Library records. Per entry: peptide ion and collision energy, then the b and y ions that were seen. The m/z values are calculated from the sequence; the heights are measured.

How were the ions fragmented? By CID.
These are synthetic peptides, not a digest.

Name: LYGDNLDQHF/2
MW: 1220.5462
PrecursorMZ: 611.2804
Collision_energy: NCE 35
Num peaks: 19
277.155 20 b2
303.145 5 y2
334.176 4 b3
431.204 9 y3
449.203 9 b4
473.207 3 y8++
528.741 14 b9++
546.231 42 y4
554.738 27 y9++
563.246 4 b5
659.315 15 y5
676.330 6 b6
773.358 16 y6
791.357 13 b7
888.385 8 y7
919.416 2 b8
945.406 100 y8
1056.474 2 b9
1108.469 4 y9

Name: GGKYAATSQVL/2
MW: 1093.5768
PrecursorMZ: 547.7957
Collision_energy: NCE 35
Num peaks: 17
231.170 13 y2
243.145 12 b3
359.229 6 y3
406.208 8 b4
432.714 18 b9++
446.261 36 y4
477.246 41 b5
482.248 100 b10++
490.774 9 y9++
519.285 24 y10++
618.346 28 y6
649.330 52 b7
689.383 5 y7
736.362 8 b8
852.446 10 y8
864.421 40 b9
963.489 19 b10

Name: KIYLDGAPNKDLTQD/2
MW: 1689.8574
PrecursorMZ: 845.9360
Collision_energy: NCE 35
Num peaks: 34
262.103 5 y2
363.151 8 y3
405.250 5 b3
476.235 4 y4
501.249 1 y9++
518.334 10 b4
550.809 1 b10++
587.273 3 y11++
591.262 2 y5
608.322 2 b11++
633.361 63 b5
643.815 2 y12++
664.864 7 b12++
690.382 5 b6
715.388 22 b13++
719.357 8 y6
725.346 1 y13++
761.419 100 b7
779.417 96 b14++
781.888 4 y14++
833.400 2 y7
858.472 1 b8
930.453 94 y8
972.515 9 b9
1001.490 10 y9
1058.511 80 y10
1100.610 16 b10
1173.538 23 y11
1215.637 15 b11
1286.622 12 y12
1328.721 38 b12
1429.769 29 b13
1449.686 15 y13
1562.770 4 y14

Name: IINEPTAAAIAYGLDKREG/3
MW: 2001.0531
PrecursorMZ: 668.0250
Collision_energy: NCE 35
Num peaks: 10
227.175 3 b2
341.218 2 b3
470.261 3 b4
489.278 1 y4
596.820 1 y11++
632.338 1 y12++
766.907 41 y15++
831.428 10 y16++
888.450 100 y17++
944.992 4 y18++

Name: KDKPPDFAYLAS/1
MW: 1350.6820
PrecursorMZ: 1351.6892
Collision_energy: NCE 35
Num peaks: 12
566.330 2 b5
681.357 28 b6
786.367 2 y7
828.425 10 b7
883.420 2 y8
899.462 18 b8
980.472 74 y9
1062.526 29 b9
1108.567 43 y10
1175.609 60 b10
1223.594 17 y11
1246.647 100 b11

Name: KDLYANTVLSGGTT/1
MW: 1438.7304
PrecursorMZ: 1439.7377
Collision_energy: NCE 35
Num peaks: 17
520.277 2 b4
535.272 2 y6
591.314 8 b5
634.341 3 y7
705.357 11 b6
735.388 2 y8
806.404 14 b7
849.431 4 y9
905.473 78 b8
920.468 5 y10
1018.557 100 b9
1083.532 2 y11
1105.589 81 b10
1162.610 36 b11
1196.616 6 y12
1219.632 40 b12
1320.679 95 b13

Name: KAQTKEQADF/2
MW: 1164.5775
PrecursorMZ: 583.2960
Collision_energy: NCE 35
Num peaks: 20
200.139 3 b2
281.113 3 y2
328.198 4 b3
407.725 3 b7++
419.701 1 y7++
429.246 7 b4
443.243 8 b8++
480.209 2 y4
483.730 5 y8++
500.757 100 b9++
519.249 2 y9++
557.341 11 b5
609.251 2 y5
686.383 4 b6
737.346 4 y6
814.442 6 b7
838.394 10 y7
885.479 4 b8
966.453 6 y8
1037.490 17 y9

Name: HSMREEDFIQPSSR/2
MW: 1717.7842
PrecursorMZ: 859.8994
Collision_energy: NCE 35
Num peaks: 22
446.236 9 y4
512.240 2 b4
573.256 1 b9++
574.294 4 y5
637.285 2 b10++
641.282 4 b5
682.334 3 y11++
685.812 1 b11++
687.378 4 y6
747.854 6 y12++
770.325 12 b6
772.844 1 b13++
791.370 4 y13++
834.447 100 y7
885.352 87 b7
949.474 13 y8
1032.420 2 b8
1078.516 5 y9
1145.504 7 b9
1207.559 7 y10
1273.563 18 b10
1544.680 2 b13

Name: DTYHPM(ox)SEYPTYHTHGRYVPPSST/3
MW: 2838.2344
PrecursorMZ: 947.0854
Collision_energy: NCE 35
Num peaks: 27
391.182 2 y4
488.235 36 y5
489.187 9 b8++
517.204 7 b4
669.831 2 y12++
751.301 2 b12++
819.830 6 b13++
848.324 2 b7
850.413 3 y15++
870.354 4 b14++
906.468 2 y8
931.945 2 y16++
963.489 5 y9
977.367 4 b8
1039.982 1 y18++
1045.445 2 b17++
1100.548 6 y10
1113.500 2 y19++
1126.976 8 b18++
1140.430 3 b9
1162.026 37 y20++
1176.511 100 b19++
1201.596 5 y11
1225.037 2 b20++
1230.556 1 y21++
1338.531 2 b11
1501.718 2 y13

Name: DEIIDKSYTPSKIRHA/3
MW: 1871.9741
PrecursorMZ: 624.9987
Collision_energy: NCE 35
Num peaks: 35
227.114 5 y2
245.077 12 b2
248.653 1 y4++
312.701 5 y5++
356.217 2 y6++
358.161 15 b3
383.215 4 y3
401.203 2 b7++
404.743 19 y7++
455.267 9 y8++
471.245 6 b4
482.735 1 b8++
496.299 14 y4
533.259 7 b9++
536.799 21 y9++
580.315 100 y10++
581.785 16 b10++
586.272 41 b5
644.362 25 y11++
689.348 2 b12++
701.875 28 y12++
711.426 12 y6
714.367 4 b6
745.891 6 b13++
758.418 62 y13++
801.399 5 b7
808.479 17 y7
814.960 32 y14++
823.941 6 b14++
892.471 21 b15++
909.526 4 y8
964.462 2 b8
1065.510 2 b9
1072.590 1 y9
1159.622 2 y10

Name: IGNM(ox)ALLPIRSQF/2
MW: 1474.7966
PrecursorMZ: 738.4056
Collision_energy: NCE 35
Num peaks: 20
432.191 2 b4
487.295 1 y8++
503.228 3 b5
537.278 14 y4
548.321 1 b10++
591.837 2 b11++
596.331 1 y10++
616.312 15 b6
650.362 2 y5
653.353 2 y11++
655.866 24 b12++
681.864 2 y12++
729.396 18 b7
747.415 100 y6
860.499 27 y7
939.533 8 b9
973.583 11 y8
1044.620 6 y9
1095.634 5 b10
1182.666 3 b11